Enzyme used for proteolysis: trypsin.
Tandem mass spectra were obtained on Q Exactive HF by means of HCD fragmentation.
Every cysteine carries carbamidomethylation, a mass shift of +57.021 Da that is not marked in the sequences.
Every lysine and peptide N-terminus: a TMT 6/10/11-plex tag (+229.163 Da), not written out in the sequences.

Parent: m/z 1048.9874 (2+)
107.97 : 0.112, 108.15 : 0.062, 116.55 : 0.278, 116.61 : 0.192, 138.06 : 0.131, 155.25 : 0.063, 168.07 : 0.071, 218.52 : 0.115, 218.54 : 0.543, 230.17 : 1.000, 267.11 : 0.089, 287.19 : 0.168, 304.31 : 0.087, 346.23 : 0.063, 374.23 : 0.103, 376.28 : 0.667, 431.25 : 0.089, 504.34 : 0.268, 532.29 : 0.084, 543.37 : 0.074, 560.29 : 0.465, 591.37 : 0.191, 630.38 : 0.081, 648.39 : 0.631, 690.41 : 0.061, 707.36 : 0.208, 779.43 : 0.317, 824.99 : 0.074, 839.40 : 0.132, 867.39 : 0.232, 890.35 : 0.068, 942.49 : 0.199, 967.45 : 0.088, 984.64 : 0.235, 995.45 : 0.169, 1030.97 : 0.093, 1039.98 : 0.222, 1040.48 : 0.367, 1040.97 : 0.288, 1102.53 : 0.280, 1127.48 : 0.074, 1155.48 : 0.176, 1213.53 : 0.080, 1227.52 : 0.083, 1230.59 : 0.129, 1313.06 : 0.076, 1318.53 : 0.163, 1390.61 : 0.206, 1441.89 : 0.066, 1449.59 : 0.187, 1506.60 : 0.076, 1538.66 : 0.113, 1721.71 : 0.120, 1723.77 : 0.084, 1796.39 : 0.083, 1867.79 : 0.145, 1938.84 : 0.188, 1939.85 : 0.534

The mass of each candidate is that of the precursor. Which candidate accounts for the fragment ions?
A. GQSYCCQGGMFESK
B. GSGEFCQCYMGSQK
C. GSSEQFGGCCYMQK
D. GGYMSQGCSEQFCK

Answer: B
b and y ion matches: 4 for A, 22 for B, 6 for C and 3 for D.

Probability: 99%
Peak assignments: 230.17 is cleaved tag; 376.28 is y1+; 648.39 is y4+; 560.29 is b4+; 1040.48 is prec-NH3++; 779.43 is y5+; 1102.53 is y7+; 504.34 is y2+; 867.39 is b6+; 1039.98 is prec-H2O++; 707.36 is b5+; 1390.61 is y9+; 942.49 is y6+; 591.37 is y3+; 1449.59 is b10+; 1155.48 is b8+; 995.45 is b7+; 287.19 is b1+; 1318.53 is b9+; 839.40 is a6+; 1230.59 is y8+; 1721.71 is b13+; 374.23 is b2+; 431.25 is b3+; 967.45 is a7+; 1723.77 is y12+; 532.29 is a4+; 630.38 is y4-H2O+; 1506.60 is b11+; 1127.48 is a8+; 346.23 is a2+